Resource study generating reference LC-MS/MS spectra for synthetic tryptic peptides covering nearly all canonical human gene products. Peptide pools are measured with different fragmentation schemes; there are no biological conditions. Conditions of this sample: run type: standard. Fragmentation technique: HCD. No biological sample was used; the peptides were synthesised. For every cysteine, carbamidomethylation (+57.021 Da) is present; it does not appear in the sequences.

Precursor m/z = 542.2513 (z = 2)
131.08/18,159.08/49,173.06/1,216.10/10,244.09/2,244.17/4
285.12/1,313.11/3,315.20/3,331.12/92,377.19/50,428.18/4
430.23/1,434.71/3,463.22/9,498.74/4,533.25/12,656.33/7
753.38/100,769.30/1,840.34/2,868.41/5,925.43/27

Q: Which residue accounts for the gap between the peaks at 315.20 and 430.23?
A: The separation is 115.03, consistent with aspartate (D) at residue mass 115.03.

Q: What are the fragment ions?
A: y2+ (244.17); y3+ (315.20); y4+ (430.23); y6+ (656.33); y7+ (753.38); y7++ (377.19); y8+ (868.41); y8++ (434.71); y9+ (925.43); y9++ (463.22); y10++ (498.74); b2+ (159.08); b3+ (216.10); b4+ (331.12); b5+ (428.18); b8+ (769.30); b9+ (840.34); b4-H2O+ (313.11); a2+ (131.08); precursor-H2O++ (533.25); int GD (173.06); int AGD (244.09)

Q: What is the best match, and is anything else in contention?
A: SAGDPPEDAPK (99%)

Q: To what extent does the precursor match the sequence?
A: Compared with the calculated m/z (542.2513), the error amounts to 0.0 ppm.

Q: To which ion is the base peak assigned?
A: The peak at m/z 753.38 is the ion y7+, which here means the last 7 residues (PPEDAPK), charge 1+.

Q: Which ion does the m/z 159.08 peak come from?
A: m/z 159.08 is identified as b2+, representing the first 2 residues (SA), charge 1+.